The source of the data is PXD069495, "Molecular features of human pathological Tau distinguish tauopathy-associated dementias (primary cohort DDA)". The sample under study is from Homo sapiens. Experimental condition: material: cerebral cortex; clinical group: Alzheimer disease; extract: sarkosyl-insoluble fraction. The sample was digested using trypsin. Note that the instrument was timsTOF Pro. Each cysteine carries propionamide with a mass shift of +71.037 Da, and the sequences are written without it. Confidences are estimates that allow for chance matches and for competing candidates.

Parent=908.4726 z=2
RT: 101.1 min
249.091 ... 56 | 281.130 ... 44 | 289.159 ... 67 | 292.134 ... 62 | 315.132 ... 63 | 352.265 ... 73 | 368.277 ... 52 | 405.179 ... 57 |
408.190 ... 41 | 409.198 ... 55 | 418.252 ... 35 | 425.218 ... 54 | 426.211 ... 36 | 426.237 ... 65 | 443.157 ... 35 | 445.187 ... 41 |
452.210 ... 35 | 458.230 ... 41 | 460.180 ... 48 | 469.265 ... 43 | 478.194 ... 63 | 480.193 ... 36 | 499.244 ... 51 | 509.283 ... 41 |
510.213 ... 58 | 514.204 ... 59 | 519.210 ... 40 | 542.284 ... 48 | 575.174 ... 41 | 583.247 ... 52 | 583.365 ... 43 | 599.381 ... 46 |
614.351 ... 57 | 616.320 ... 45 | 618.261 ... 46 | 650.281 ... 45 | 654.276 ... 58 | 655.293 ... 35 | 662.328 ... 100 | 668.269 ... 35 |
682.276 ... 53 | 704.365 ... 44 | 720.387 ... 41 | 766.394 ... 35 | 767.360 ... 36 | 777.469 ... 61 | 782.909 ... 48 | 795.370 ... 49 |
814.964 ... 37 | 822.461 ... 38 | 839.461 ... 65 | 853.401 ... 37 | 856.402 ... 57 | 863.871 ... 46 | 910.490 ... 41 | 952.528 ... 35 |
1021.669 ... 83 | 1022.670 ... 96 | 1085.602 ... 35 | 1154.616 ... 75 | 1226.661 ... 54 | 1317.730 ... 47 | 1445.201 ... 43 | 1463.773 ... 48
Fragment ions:
  425.218 y3
  839.461 y7
  952.528 y8
  1154.616 y10
  249.091 b2
  478.194 b5
  662.328 b7
  408.190 y3-17
  460.180 b5-18
Best hit: M[Oxidation]TTGAIAAMLSTILYSR
How sure: 35%
Other possibilities: n/a
Precursor neutral mass: 1814.931 Da